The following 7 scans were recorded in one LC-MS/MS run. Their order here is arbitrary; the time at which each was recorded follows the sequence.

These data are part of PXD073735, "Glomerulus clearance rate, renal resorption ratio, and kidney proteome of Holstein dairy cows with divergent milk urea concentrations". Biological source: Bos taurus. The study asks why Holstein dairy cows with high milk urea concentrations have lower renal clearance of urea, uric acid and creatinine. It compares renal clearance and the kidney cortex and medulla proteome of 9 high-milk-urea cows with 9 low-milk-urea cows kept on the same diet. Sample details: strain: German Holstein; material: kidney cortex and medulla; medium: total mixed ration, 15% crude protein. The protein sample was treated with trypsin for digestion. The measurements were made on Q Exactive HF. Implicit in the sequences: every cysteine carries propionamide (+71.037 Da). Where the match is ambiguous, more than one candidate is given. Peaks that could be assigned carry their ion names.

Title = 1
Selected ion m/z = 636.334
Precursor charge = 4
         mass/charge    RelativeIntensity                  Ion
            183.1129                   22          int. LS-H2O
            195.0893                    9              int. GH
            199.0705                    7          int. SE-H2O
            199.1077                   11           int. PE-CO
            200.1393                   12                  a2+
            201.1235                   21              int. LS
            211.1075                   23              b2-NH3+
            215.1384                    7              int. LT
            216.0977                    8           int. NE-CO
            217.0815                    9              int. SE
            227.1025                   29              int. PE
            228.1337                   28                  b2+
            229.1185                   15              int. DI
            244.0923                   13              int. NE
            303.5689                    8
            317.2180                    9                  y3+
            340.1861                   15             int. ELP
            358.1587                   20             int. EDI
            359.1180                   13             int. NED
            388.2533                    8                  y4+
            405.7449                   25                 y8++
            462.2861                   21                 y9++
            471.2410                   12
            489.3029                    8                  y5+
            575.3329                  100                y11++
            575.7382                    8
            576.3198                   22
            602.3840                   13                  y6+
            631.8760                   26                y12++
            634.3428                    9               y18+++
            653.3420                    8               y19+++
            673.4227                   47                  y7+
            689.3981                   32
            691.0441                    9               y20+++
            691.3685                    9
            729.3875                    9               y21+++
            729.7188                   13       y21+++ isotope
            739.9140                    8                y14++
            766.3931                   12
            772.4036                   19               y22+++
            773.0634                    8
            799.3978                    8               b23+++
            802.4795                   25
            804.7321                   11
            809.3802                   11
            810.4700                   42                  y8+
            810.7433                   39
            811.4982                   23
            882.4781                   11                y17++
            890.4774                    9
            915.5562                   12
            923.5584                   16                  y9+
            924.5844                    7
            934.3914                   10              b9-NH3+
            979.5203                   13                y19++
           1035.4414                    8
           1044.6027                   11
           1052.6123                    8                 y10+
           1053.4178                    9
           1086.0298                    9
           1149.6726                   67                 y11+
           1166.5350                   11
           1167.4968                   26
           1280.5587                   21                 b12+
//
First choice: INEDIGHGDLSELPELHALTAGLK - almost certain
Elution time: 77.4 minutes

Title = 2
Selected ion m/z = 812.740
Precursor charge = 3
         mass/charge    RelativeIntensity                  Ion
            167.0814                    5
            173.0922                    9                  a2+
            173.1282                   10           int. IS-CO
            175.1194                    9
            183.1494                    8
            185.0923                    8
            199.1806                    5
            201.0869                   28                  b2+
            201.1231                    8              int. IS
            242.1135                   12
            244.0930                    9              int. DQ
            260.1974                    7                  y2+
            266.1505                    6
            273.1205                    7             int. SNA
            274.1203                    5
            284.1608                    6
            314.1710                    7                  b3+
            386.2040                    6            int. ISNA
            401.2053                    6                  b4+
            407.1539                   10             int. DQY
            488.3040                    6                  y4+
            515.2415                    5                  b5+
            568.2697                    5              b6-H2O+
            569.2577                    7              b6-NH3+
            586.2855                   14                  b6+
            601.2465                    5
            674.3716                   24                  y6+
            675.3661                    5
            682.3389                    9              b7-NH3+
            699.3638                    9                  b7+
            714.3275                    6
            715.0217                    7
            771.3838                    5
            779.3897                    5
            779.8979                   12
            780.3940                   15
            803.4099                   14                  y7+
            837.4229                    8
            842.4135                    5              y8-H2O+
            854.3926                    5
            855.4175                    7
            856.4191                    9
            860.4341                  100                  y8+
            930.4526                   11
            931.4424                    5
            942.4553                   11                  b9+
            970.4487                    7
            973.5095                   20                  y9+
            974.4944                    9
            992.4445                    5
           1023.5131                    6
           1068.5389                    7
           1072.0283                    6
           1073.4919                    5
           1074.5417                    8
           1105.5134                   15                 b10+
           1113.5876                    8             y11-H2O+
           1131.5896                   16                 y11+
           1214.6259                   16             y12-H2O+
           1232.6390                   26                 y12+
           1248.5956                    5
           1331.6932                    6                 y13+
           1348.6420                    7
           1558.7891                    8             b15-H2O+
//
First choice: AEISNAIDQYVTGTIGEGEDLIK - almost certain
Elution time: 81.0 minutes

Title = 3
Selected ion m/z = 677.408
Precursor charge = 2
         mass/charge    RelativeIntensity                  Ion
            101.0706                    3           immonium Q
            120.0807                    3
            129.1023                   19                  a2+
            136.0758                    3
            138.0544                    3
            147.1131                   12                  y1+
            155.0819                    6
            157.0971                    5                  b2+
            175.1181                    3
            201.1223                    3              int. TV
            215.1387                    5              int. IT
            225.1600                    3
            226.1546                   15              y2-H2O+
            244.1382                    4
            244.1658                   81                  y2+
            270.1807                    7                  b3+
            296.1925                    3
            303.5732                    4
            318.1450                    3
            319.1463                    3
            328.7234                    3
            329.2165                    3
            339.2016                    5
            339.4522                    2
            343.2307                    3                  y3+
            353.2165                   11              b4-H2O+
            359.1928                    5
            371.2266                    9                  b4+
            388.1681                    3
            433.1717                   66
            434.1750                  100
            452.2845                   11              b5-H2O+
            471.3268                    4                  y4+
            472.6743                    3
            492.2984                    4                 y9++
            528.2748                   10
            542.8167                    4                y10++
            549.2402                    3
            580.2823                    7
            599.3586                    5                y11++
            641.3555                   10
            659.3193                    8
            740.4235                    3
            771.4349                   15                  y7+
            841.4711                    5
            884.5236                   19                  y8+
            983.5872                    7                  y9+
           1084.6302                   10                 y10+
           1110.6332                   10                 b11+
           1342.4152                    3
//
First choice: GVITVLGQDKVPK - almost certain
Elution time: 43.5 minutes

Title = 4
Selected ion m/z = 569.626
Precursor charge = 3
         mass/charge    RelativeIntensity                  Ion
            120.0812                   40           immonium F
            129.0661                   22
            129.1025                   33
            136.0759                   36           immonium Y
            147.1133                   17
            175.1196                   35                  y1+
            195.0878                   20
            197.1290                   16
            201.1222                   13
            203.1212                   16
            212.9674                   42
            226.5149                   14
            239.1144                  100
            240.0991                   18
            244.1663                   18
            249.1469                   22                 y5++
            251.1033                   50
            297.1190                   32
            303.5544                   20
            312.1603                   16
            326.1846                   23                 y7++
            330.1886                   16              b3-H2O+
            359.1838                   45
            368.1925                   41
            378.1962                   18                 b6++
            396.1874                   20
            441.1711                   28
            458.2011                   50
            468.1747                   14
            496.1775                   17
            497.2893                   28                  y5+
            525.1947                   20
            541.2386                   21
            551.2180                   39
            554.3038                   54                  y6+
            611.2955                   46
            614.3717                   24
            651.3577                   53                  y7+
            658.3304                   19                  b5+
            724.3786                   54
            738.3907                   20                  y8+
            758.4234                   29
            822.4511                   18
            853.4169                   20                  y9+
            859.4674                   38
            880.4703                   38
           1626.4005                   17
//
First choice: LPHYFPVDSPGPAGPR - almost certain
Elution time: 49.6 minutes

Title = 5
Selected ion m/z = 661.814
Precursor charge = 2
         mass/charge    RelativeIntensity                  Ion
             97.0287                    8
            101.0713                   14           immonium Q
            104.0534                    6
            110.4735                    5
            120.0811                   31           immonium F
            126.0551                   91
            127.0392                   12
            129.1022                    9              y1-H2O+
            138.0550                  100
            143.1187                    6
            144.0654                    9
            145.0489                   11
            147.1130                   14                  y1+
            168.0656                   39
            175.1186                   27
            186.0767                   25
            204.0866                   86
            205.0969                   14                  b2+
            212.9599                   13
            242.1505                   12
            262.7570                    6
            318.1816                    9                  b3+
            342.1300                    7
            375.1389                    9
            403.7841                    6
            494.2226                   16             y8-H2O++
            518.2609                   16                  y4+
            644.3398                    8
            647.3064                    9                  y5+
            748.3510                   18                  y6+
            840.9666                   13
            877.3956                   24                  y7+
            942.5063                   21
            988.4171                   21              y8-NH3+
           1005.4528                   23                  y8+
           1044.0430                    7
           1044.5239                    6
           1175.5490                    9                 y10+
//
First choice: FGIQETENQEK - almost certain
Elution time: 31.1 minutes

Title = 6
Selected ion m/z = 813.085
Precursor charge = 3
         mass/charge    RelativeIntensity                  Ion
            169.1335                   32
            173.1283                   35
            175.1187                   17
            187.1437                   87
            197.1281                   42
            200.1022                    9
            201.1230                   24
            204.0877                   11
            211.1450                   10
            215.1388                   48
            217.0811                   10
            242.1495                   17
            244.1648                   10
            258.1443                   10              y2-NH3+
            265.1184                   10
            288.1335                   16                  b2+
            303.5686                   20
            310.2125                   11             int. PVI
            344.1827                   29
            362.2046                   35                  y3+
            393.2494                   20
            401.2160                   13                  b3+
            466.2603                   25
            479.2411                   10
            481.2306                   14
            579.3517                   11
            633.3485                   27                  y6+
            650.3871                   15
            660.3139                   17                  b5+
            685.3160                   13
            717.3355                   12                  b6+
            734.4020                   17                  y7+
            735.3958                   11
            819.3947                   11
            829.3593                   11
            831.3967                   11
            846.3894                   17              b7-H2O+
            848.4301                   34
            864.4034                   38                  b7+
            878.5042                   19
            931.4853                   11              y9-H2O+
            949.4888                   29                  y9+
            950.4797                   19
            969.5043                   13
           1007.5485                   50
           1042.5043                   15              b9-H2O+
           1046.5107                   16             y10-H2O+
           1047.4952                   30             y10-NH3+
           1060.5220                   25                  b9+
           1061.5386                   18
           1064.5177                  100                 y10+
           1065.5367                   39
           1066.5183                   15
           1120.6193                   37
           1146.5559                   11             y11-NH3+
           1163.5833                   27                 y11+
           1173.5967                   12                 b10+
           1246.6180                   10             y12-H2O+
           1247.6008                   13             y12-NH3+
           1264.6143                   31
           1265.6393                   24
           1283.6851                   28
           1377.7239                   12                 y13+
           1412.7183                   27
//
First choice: WTLQMGFPVITVDTNTGTISQK - almost certain
Elution time: 81.8 minutes

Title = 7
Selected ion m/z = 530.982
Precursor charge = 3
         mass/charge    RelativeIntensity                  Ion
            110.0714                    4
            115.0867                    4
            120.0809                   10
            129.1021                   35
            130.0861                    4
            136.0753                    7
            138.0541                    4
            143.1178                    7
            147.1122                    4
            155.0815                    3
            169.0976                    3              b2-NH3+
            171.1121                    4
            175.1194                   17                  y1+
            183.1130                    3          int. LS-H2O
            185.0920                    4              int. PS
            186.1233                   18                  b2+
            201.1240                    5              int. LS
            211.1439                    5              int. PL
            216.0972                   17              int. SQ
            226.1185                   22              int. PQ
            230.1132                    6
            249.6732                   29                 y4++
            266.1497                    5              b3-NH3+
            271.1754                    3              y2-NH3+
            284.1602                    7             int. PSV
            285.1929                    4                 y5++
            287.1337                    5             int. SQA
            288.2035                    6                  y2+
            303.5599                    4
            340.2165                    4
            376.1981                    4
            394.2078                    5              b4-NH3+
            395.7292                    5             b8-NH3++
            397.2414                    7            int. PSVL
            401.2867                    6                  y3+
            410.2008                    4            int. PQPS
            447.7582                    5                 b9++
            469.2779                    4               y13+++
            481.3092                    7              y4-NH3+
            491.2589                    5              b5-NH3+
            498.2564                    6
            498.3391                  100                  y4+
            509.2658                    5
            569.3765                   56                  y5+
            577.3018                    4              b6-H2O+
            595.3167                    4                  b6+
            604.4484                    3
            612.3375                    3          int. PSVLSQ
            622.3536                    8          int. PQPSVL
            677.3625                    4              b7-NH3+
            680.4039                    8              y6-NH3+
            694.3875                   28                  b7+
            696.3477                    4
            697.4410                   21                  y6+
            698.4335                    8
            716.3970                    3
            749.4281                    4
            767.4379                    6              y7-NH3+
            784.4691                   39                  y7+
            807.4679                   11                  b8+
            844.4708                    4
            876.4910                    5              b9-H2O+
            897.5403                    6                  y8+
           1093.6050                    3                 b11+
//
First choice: GKPQPSVLSQAPLLR - almost certain
Elution time: 46.2 minutes